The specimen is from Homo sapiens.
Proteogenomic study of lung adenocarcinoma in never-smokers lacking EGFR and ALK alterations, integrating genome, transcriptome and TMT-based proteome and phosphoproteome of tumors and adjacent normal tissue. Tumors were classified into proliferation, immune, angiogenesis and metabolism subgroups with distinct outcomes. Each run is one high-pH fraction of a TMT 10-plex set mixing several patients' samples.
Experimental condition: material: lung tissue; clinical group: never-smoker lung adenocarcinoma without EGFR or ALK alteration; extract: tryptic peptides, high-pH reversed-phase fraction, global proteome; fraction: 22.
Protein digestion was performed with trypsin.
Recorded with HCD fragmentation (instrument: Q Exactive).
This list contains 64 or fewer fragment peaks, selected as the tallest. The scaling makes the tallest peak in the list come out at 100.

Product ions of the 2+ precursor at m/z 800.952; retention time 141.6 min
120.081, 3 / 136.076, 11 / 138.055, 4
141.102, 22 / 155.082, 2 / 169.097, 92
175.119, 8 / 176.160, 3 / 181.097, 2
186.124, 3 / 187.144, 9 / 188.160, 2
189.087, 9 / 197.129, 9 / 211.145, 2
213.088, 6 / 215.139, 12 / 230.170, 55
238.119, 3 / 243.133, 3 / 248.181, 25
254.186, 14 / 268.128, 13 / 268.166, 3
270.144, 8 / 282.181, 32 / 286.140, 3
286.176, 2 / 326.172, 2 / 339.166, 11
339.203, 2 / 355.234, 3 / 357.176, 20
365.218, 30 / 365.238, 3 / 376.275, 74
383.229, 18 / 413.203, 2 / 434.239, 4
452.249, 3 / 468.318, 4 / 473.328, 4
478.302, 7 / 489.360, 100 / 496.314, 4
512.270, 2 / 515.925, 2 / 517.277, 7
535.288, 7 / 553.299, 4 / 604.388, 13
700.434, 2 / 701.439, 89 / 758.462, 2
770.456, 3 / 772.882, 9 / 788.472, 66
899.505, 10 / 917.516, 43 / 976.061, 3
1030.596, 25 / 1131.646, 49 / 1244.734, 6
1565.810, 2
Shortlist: {"STPAITLESPDIK[TMT6plex]": 0.99}
PTMs: a TMT 6/10/11-plex tag on K13; Molecular formula: C68[13C]4H122N15[15N]O24; Bond coverage: 11 of 12; From protein: NADH-cytochrome b5 reductase 3 (CYB5R3, P00387); Location: 30-42; Organism: Homo sapiens; Neutral mass: 1599.889 Da; Stretches of unproven order: S1-T2
Annotation:
376.275	y1 +K[TMT6plex]
489.360	y2 +I
604.388	y3 +D
701.439	y4 +P
788.472	y5 +S
917.516	y6 +E
1030.596	y7 +L
1131.646	y8 +T
1244.734	y9 +I
189.087	b2 +ST
286.140	b3 +P
357.176	b4 +A
770.456	y5-H2O
899.505	y6-H2O
268.128	b3-H2O
339.166	b4-H2O
452.249	b5-H2O
553.299	b6-H2O
141.102	int PA-CO
169.097	int PA
187.144	int IT-CO
197.129	int IT-H2O
213.088	int PD
215.139	int IT
243.133	int LE
268.166	int AIT-H2O
270.144	int TPA
282.181	int PAI
286.176	int AIT
326.172	int PDI
383.229	int TPAI
413.203	int SPDI
496.314	int PAITL
230.170	intact tag